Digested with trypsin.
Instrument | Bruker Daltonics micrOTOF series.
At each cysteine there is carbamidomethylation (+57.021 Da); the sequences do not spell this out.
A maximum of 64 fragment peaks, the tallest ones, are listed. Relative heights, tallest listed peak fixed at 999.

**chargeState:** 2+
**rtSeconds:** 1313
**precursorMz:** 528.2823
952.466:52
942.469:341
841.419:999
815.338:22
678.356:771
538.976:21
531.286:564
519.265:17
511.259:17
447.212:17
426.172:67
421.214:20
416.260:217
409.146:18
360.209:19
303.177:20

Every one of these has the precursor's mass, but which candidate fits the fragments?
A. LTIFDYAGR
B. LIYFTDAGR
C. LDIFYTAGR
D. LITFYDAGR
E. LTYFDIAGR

Chosen: E (LTYFDIAGR).

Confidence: confident
What each peak is: 303.177 y3; 416.260 y4; 421.214 y7²⁺; 531.286 y5; 678.356 y6; 841.419 y7; 942.469 y8